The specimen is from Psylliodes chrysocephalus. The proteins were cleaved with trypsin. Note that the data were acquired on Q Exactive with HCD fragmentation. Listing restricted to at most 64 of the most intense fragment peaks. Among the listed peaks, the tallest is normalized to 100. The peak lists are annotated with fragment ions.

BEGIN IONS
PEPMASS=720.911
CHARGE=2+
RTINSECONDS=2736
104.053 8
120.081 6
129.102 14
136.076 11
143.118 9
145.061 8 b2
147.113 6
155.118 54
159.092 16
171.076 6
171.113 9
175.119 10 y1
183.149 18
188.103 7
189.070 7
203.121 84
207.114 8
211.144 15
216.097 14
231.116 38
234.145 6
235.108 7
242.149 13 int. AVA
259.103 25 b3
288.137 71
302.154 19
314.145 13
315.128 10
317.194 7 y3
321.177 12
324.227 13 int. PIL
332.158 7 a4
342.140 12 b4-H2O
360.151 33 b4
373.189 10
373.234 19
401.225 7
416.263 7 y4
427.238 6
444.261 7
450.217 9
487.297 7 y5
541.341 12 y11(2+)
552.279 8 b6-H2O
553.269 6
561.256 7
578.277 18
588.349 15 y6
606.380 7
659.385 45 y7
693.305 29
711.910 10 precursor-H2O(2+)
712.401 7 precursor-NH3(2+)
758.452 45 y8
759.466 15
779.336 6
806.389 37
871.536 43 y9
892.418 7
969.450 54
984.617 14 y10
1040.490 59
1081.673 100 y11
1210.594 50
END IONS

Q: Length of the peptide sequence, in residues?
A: It contains 15 residues.

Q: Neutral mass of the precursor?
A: In daltons, 1439.807, from (m/z − 1.00728) × 2.

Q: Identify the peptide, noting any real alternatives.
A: SGNTPILVATAVAAR
Assignment confidence: 99%
Probably mixed in: VMGLAYLDQESSK, charge 2, m/z 720.86; its peaks: 147.11 = y1, 231.12 = b2, 234.15 = y2, 288.14 = b3, 321.18 = y3, 401.23 = b4, 450.22 = y4, 578.28 = y5, 693.31 = y6, 806.39 = y7, 969.45 = y8, 1040.49 = y9, 1210.59 = y11